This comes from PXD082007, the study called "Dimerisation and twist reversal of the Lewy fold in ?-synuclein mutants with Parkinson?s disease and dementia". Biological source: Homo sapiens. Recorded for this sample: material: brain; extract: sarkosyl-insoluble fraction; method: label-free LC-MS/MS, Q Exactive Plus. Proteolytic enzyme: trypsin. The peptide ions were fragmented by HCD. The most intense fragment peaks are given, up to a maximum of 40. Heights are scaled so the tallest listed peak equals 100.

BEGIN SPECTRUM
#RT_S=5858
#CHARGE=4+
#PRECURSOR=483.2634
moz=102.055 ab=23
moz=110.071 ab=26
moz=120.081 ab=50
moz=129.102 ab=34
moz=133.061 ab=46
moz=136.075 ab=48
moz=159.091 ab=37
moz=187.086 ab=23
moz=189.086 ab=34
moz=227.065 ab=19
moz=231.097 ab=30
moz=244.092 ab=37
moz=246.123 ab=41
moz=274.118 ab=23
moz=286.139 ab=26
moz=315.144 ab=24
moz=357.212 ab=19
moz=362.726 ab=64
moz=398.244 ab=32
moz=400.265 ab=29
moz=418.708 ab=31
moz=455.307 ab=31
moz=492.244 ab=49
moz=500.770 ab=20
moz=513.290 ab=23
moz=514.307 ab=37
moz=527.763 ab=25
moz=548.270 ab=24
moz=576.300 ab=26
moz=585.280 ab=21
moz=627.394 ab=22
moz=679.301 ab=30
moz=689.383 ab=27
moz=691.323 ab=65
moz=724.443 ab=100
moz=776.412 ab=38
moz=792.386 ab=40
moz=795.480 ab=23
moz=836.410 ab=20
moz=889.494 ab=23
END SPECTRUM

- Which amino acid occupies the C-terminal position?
  It is lysine (K).

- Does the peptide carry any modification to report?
  Negative.

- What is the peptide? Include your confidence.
  SEEHPVLLTEAPLNPRK, 99%

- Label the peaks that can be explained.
  y3 400.27
y4 514.31
y5 627.39
y6 724.44
y6 2+ 362.73
y7 795.48
y7 2+ 398.24
y9 2+ 513.29
b6 679.30
b7 792.39
y1-H2O 129.10
a2 189.09
immonium E 102.06
immonium H 110.07

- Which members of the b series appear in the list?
  b6 and b7.

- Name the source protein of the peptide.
  Alpha-centractin (ACTR1A, P61163), residues 103 to 119.

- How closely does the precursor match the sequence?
  The error is -3.9 ppm, given a calculated m/z of 483.2653.